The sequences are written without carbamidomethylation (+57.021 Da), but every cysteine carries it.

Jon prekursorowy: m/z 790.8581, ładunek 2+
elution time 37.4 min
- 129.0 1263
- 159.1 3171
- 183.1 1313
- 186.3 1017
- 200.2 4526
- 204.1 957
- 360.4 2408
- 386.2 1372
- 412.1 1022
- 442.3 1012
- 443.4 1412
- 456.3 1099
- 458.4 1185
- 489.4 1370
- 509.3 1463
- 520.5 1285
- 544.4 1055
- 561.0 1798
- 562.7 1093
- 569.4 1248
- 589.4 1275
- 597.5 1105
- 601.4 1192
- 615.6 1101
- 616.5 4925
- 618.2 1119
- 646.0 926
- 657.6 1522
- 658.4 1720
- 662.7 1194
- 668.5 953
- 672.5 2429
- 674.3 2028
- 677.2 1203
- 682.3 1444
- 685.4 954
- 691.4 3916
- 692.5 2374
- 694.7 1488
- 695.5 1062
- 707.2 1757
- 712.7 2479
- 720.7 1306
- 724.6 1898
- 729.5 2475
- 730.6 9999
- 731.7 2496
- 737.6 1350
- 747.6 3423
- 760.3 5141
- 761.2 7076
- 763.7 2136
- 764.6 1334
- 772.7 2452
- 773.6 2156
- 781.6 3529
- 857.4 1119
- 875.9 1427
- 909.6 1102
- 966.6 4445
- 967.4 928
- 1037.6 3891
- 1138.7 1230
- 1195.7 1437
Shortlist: {"AQWGTAGGAYEEGQR": "99%"}
Chemical formula: C67H97N21O24
Precursor error: +0.1 ppm
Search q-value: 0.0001
Residues whose order the peaks leave open: A1-Q2, Y10-E11, G13-R15
Fragment ions:
- 129.0 1263 <none>
- 159.1 3171 <Imm-W>
- 183.1 1313 <none>
- 186.3 1017 <none>
- 200.2 4526 <b2>
- 204.1 957 <none>
- 360.4 2408 <y3>
- 386.2 1372 <b3>
- 412.1 1022 <none>
- 442.3 1012 <none>
- 443.4 1412 <b4>
- 456.3 1099 <none>
- 458.4 1185 <none>
- 489.4 1370 <y4>
- 509.3 1463 <none>
- 520.5 1285 <none>
- 544.4 1055 <b5>
- 561.0 1798 <none>
- 562.7 1093 <none>
- 569.4 1248 <none>
- 589.4 1275 <none>
- 597.5 1105 <b6-H2O>
- 601.4 1192 <y5-NH3>
- 615.6 1101 <none>
- 616.5 4925 <none>
- 618.2 1119 <none>
- 646.0 926 <none>
- 657.6 1522 <none>
- 658.4 1720 <none>
- 662.7 1194 <none>
- 668.5 953 <none>
- 672.5 2429 <b7>
- 674.3 2028 <none>
- 677.2 1203 <none>
- 682.3 1444 <none>
- 685.4 954 <none>
- 691.4 3916 <y13^2>
- 692.5 2374 <none>
- 694.7 1488 <none>
- 695.5 1062 <none>
- 707.2 1757 <none>
- 712.7 2479 <none>
- 720.7 1306 <none>
- 724.6 1898 <none>
- 729.5 2475 <b8>
- 730.6 9999 <none>
- 731.7 2496 <none>
- 737.6 1350 <none>
- 747.6 3423 <none>
- 760.3 5141 <none>
- 761.2 7076 <none>
- 763.7 2136 <none>
- 764.6 1334 <none>
- 772.7 2452 <none>
- 773.6 2156 <none>
- 781.6 3529 <y6>
- 857.4 1119 <none>
- 875.9 1427 <none>
- 909.6 1102 <y8>
- 966.6 4445 <y9>
- 967.4 928 <y9 iso1>
- 1037.6 3891 <y10>
- 1138.7 1230 <y11>
- 1195.7 1437 <y12>

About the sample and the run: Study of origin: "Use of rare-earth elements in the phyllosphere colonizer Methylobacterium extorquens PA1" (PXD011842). The sample was prepared from Methylorubrum extorquens PA1. Digested with trypsin. MS2 spectra: HCD, acquired on Orbitrap Fusion. Fragment m/z values are accurate only to about 0.5.